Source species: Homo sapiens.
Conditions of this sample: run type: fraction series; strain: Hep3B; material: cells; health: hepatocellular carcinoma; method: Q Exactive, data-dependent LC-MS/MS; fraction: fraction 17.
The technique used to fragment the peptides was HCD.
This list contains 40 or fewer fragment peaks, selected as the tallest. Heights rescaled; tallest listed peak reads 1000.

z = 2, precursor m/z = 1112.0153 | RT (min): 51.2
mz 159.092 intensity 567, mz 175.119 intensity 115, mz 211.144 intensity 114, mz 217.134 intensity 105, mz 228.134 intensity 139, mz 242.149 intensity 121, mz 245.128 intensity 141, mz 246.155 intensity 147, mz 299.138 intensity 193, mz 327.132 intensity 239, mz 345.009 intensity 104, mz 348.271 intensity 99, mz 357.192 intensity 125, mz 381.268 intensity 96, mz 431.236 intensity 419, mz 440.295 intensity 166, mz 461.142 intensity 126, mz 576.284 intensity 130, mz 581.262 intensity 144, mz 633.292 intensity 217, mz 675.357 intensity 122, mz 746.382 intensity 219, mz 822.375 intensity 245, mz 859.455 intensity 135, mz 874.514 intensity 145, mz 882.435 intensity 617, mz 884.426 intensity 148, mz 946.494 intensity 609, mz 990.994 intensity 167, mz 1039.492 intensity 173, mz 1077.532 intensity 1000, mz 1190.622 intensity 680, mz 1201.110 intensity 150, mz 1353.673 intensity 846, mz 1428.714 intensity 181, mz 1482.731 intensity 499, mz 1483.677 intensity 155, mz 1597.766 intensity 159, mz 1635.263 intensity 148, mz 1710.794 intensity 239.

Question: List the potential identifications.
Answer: YYWNNEYIMSLISDNAAR
Match probability: 0.99

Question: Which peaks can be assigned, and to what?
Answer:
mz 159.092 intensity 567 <immonium W>, mz 175.119 intensity 115 <y1>, mz 211.144 intensity 114 <none>, mz 217.134 intensity 105 <none>, mz 228.134 intensity 139 <none>, mz 242.149 intensity 121 <none>, mz 245.128 intensity 141 <none>, mz 246.155 intensity 147 <y2>, mz 299.138 intensity 193 <a2>, mz 327.132 intensity 239 <b2>, mz 345.009 intensity 104 <none>, mz 348.271 intensity 99 <none>, mz 357.192 intensity 125 <none>, mz 381.268 intensity 96 <none>, mz 431.236 intensity 419 <y4>, mz 440.295 intensity 166 <none>, mz 461.142 intensity 126 <none>, mz 576.284 intensity 130 <none>, mz 581.262 intensity 144 <none>, mz 633.292 intensity 217 <y6>, mz 675.357 intensity 122 <none>, mz 746.382 intensity 219 <y7>, mz 822.375 intensity 245 <none>, mz 859.455 intensity 135 <y8>, mz 874.514 intensity 145 <none>, mz 882.435 intensity 617 <none>, mz 884.426 intensity 148 <none>, mz 946.494 intensity 609 <y9>, mz 990.994 intensity 167 <none>, mz 1039.492 intensity 173 <none>, mz 1077.532 intensity 1000 <y10>, mz 1190.622 intensity 680 <y11>, mz 1201.110 intensity 150 <none>, mz 1353.673 intensity 846 <y12>, mz 1428.714 intensity 181 <none>, mz 1482.731 intensity 499 <y13>, mz 1483.677 intensity 155 <none>, mz 1597.766 intensity 159 <none>, mz 1635.263 intensity 148 <none>, mz 1710.794 intensity 239 <y15>.

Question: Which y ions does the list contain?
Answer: y1, y2, y4, y6, y7, y8, y9, y10, y11, y12, y13 and y15.

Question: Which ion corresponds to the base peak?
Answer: The peak at m/z 1077.532 is y10: the last 10 residues (MSLISDNAAR), charge 1+.

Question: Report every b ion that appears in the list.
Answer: b2.